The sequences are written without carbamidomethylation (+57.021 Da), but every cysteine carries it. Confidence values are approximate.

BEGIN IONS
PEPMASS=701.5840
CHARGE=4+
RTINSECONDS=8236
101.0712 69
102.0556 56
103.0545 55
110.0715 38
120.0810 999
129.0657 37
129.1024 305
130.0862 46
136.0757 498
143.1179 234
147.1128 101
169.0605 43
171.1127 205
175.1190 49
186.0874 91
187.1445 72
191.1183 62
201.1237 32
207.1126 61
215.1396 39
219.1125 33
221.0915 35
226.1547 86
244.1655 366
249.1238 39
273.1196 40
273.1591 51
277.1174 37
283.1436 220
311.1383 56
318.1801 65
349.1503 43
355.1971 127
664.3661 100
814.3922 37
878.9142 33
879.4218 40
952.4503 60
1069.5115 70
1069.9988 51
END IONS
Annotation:
* 120.0810 = Imm-F
* 136.0757 = Imm-Y
* 244.1655 = y2
* 129.1024 = y1-18
* 143.1179 = a2
* 283.1436 = int(FY-28)
* 171.1127 = b2
* 355.1971 = y3-18
* 147.1128 = y1
* 664.3661 = y5
* 186.0874 = int(GQ)
* 226.1547 = y2-18
* 101.0712 = Imm-Q
* 318.1801 = b3
* 191.1183 = int(AF-28)
* 952.4503 = y15^2
* 311.1383 = int(FY)
* 102.0556 = Imm-E
* 130.0862 = y1-17
* 349.1503 = int(YGQ)
* 273.1196 = int(GQS)
* 879.4218 = y14^2+i
* 249.1238 = int(FE-28)
* 814.3922 = y13^2
* 277.1174 = int(FE)
* 221.0915 = int(YG)
* 878.9142 = y14^2
* 219.1125 = int(AF)
Candidate: VAFYGQSFFEEEDGKEYIYKEPK
Confidence: 0.90
Other contenders: none in contention
Formula: C132H183N27O41; Intensity explained: 87%; Backbone bonds with an ion: 8 of 22; Source protein: Dedicator of cytokinesis protein 11 (DOCK11, Q5JSL3); Protein's organism: Homo sapiens; Order not fixed by the main ion series: V1-A2, Y4-F8, E11-I18, Y19-E21

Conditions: The sample under study is from Homo sapiens. Conditions of this sample: material: peripheral blood mononuclear cells; treatment: inflammatory stimulation; extract: nuclear proteins; method: Q Exactive LC-MS/MS. The digest was prepared with trypsin. Which fragmentation method? HCD.